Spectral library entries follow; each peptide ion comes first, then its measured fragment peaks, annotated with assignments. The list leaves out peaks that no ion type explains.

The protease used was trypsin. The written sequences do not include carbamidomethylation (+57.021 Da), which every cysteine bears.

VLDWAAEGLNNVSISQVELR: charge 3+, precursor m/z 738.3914
86.096 = 37 [immonium L/I];
158.092 = 10 [y(1)-17];
159.089 = 13 [immonium W];
173.126 = 19 [SI-28 internal];
175.117 = 28 [y(1)];
185.162 = 37 [a(2)];
201.084 = 8 [AE internal];
201.123 = 19 [SI internal];
258.112 = 16 [AEG internal];
271.175 = 13 [y(2)-17];
274.118 = 29 [DW-28 internal];
288.205 = 50 [y(2)];
302.116 = 22 [DW internal];
328.186 = 23 [b(3)];
373.152 = 24 [DWA internal];
417.255 = 14 [y(3)];
444.191 = 19 [DWAA internal];
514.266 = 8 [b(4)];
516.320 = 19 [y(4)];
585.305 = 13 [b(5)];
644.376 = 22 [y(5)];
731.408 = 82 [y(6)];
844.479 = 34 [y(7)];
931.526 = 100 [y(8)]
Confidence: 99%

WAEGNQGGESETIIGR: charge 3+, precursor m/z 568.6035
84.045 = 32 [immonium E-18];
86.096 = 32 [immonium L/I];
159.092 = 27 [immonium W];
175.118 = 23 [y(1)];
230.128 = 32 [a(2)];
232.139 = 32 [y(2)];
258.117 = 23 [b(2)];
328.195 = 23 [y(3)-17];
344.185 = 23 [ETI internal];
345.223 = 73 [y(3)];
458.312 = 36 [y(4)];
558.246 = 18 [b(5)];
559.356 = 100 [y(5)];
670.393 = 14 [y(6)-18];
688.398 = 36 [y(6)];
775.443 = 70 [y(7)]
Confidence: 99%

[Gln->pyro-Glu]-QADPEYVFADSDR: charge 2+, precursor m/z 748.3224
175.116 = 63 [y(1)];
360.152 = 37 [y(3)-17];
377.180 = 93 [y(3)];
395.154 = 87 [b(4)];
524.206 = 66 [b(5)];
563.241 = 67 [y(5)];
710.304 = 100 [y(6)];
809.364 = 88 [y(7)];
972.448 = 62 [y(8)]
Confidence: 99%